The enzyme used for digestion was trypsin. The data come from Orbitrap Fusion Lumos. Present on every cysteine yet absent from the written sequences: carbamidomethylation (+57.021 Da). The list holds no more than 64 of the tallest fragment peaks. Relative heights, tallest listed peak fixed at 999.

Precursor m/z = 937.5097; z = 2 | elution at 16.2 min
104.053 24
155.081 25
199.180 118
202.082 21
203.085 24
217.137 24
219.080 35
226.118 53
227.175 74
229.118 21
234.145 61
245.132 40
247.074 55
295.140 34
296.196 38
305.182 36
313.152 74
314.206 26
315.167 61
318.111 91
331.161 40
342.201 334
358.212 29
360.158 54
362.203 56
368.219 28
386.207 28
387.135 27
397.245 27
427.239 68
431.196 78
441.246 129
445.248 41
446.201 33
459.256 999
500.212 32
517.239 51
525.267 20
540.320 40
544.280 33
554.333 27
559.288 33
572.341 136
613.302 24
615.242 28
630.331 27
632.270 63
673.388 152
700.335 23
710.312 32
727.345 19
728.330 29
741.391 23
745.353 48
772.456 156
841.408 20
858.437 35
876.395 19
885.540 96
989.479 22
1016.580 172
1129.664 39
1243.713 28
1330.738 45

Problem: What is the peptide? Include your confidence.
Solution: ILDMASNIMIVTLPGASK [99%]

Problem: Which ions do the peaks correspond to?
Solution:
| m/z | ion |
|---|---|
| 104.05 | imm(M) |
| 155.08 | internal-PG |
| 199.18 | a2 |
| 202.08 | internal-SN |
| 203.09 | internal-MA |
| 217.14 | internal-IM-CO |
| 219.08 | internal-DM-CO |
| 226.12 | internal-PGA |
| 227.18 | b2 |
| 229.12 | internal-LD |
| 234.15 | y2 |
| 245.13 | internal-IM |
| 247.07 | internal-DM |
| 305.18 | y3 |
| 313.15 | internal-PGAS |
| 314.21 | a3 |
| 315.17 | internal-SNI |
| 318.11 | internal-DMA |
| 342.20 | b3 |
| 360.16 | internal-LDM |
| 362.20 | y4 |
| 431.20 | internal-LDMA |
| 441.25 | y5-H2O |
| 445.25 | internal-MIVT |
| 459.26 | y5 |
| 544.28 | b5 |
| 554.33 | y6-H2O |
| 572.34 | y6 |
| 613.30 | b6-H2O |
| 673.39 | y7 |
| 727.35 | b7-H2O |
| 728.33 | b7-NH3 |
| 745.35 | b7 |
| 772.46 | y8 |
| 841.41 | b8-NH3 |
| 858.44 | b8 |
| 885.54 | y9 |
| 989.48 | b9 |
| 1016.58 | y10 |
| 1129.66 | y11 |
| 1243.71 | y12 |
| 1330.74 | y13 |